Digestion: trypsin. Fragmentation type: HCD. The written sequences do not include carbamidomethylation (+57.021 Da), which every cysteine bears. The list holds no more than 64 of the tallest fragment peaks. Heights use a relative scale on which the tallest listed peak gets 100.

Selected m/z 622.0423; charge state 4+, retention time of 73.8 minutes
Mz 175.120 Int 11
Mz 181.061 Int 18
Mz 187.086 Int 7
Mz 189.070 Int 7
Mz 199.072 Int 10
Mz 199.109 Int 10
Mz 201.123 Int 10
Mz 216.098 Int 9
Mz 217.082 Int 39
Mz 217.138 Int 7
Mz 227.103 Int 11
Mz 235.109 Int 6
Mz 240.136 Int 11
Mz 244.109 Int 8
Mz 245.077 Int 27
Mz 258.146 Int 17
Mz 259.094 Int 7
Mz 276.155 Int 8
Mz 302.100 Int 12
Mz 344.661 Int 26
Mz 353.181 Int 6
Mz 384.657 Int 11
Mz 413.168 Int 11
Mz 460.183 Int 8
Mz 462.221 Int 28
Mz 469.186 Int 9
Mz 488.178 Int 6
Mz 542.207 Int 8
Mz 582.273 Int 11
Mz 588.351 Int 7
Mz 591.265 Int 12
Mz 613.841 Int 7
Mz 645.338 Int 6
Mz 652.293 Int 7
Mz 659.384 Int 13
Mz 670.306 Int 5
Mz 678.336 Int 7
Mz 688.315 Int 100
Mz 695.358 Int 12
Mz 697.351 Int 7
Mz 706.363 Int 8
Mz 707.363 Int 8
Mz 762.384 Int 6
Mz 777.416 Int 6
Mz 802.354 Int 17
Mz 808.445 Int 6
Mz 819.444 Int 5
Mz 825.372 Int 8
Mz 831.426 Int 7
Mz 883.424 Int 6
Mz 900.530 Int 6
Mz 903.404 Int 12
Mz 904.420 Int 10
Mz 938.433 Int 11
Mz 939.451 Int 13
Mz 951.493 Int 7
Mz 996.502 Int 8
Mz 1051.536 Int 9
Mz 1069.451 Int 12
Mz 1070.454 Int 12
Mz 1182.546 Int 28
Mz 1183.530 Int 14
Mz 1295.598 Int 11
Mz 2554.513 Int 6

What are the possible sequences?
{"DEGWLAEHMLIMGVTNPEGEEK": "very high"}

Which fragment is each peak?
688.315 -> y6, 217.082 -> a2, 462.221 -> y4, 245.077 -> b2, 344.661 -> y6++, 258.146 -> y2-H2O, 802.354 -> y7, 302.100 -> b3, 1070.454 -> b9 isotope, 903.404 -> y8, 1069.451 -> b9, 591.265 -> y5, 227.103 -> internal PE, 1295.598 -> b11, 413.168 -> internal PEGE, 201.123 -> internal VT, 199.109 -> internal PE-CO, 216.098 -> internal TN, 469.186 -> internal AEHM, 460.183 -> a4, 244.109 -> internal GW, 542.207 -> internal PEGEE, 276.155 -> y2, 189.070 -> internal MG, 259.094 -> internal EE, 488.178 -> b4, 670.306 -> y6-H2O

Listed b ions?
b2, b3, b4, b9 and b11.